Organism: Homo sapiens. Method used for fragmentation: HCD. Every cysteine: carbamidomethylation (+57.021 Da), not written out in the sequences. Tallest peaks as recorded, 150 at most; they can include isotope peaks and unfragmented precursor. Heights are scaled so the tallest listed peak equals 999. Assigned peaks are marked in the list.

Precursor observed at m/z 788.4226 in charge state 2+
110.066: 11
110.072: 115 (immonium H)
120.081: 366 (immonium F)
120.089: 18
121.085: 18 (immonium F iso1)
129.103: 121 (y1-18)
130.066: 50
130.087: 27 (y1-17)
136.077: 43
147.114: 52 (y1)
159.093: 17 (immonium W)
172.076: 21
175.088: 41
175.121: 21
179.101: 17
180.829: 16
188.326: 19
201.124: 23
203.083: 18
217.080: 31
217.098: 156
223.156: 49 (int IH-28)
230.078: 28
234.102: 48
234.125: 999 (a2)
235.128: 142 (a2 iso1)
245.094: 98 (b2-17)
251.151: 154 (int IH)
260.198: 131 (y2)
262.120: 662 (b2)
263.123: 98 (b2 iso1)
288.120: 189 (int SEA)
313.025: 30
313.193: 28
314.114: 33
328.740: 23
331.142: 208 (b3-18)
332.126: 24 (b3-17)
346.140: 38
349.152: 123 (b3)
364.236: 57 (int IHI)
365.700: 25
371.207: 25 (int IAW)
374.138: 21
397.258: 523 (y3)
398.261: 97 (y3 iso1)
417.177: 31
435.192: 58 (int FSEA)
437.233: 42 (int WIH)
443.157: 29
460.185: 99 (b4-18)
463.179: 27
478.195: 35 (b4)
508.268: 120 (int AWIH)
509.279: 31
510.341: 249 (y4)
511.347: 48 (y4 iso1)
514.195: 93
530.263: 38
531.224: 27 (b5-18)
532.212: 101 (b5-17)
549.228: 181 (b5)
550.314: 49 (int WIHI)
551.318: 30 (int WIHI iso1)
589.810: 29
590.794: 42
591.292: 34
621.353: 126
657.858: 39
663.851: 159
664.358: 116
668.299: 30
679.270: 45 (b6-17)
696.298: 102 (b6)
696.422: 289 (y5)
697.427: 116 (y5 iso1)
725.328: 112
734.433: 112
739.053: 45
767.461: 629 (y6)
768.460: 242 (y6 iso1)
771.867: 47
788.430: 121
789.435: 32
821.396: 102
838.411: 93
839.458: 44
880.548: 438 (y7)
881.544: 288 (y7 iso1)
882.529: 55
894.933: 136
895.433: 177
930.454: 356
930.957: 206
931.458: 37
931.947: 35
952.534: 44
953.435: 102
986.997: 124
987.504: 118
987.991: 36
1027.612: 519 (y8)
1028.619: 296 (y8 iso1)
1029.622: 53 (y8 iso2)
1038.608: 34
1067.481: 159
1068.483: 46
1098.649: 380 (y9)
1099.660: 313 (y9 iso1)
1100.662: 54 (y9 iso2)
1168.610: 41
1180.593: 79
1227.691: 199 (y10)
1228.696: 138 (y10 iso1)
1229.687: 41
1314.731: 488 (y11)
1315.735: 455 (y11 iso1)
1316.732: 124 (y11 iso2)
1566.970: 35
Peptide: NFSEAFIAWIHIK
Confidence: 99%
Modified residues: none
Monoisotopic mass: 1574.8245 Da
Intensity explained: 72%
Protein match: V-type proton ATPase subunit C 2 (ATP6V1C2, Q8NEY4)
Observed mass: 1574.831 Da